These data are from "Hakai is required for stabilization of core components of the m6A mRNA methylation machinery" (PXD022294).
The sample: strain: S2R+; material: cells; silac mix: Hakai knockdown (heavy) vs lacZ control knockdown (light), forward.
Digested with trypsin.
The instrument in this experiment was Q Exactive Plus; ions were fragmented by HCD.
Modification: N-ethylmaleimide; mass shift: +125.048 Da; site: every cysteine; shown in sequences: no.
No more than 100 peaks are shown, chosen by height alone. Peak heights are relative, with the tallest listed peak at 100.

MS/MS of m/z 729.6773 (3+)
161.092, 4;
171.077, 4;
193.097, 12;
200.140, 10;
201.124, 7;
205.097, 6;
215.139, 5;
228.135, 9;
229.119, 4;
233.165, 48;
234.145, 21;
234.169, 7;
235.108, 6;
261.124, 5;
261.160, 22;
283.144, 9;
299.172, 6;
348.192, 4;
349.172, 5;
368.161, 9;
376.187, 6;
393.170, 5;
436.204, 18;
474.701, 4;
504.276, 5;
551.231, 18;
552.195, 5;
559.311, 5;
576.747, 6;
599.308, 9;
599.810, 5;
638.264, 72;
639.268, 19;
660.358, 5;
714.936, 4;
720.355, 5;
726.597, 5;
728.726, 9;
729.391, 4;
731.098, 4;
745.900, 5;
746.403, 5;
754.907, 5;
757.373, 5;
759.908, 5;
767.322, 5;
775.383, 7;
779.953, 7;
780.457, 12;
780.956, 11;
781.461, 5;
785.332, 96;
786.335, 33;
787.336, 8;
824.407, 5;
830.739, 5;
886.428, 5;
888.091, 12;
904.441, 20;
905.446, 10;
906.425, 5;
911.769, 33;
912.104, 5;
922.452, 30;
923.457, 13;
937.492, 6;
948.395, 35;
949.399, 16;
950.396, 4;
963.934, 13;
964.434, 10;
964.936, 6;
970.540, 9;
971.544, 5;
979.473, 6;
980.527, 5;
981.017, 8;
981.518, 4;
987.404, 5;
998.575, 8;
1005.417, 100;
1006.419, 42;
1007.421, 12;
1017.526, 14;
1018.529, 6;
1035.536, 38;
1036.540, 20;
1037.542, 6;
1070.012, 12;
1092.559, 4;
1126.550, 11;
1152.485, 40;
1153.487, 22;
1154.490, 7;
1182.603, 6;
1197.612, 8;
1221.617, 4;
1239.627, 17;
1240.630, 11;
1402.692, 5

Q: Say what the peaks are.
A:
- y2, 234.145
- y3, 349.172
- y4, 436.204
- y5, 551.231
- y6, 638.264
- y7, 785.332
- y7^2, 393.170
- y8, 948.395
- y8^2, 474.701
- y9, 1005.417
- y10, 1152.485
- y10^2, 576.747
- y16^2, 906.425
- y17^2, 963.934
- b2, 261.160
- b3, 376.187
- b6, 720.355
- b8, 922.452
- b9, 1035.536
- b10, 1182.603
- b11, 1239.627
- b12, 1402.692
- b13^2, 775.383
- y7-H2O, 767.322
- y9-H2O, 987.404
- b8-H2O, 904.441
- b9-H2O, 1017.526
- b11-H2O, 1221.617
- a2, 233.165
- a3, 348.192
- int(LD-CO), 201.124
- int(FG), 205.097
- int(TL), 215.139
- int(LD), 229.119
- int(FS), 235.108
- int(FGY), 368.161
- a2 M+1, 234.169
- y6 M+1, 639.268
- y7 M+1, 786.335
- y7 M+2, 787.336
- b8-H2O M+1, 905.446
- b8 M+1, 923.457
- y8 M+1, 949.399
- y8 M+2, 950.396
- y17^2 M+1, 964.434
- y17^2 M+2, 964.936
- y9 M+1, 1006.419
- y9 M+2, 1007.421
- b9-H2O M+1, 1018.529
- b9 M+1, 1036.540
- b9 M+2, 1037.542
- y10 M+1, 1153.487
- y10 M+2, 1154.490
- b11 M+1, 1240.630

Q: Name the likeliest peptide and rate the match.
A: FLDTKDTTLFGYFSDSDSK, probability 99%

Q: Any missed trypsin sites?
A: Number missed: 1, directly after K5.

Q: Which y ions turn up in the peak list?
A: y2, y3, y4, y5, y6, y7, y8, y9, y10, y16 and y17.

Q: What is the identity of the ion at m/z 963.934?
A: m/z 963.934 is identified as y17^2, representing the last 17 residues (DTKDTTLFGYFSDSDSK), charge 2+.

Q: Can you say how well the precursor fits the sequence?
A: Theoretical m/z = 729.6758, thus error = +2.1 ppm.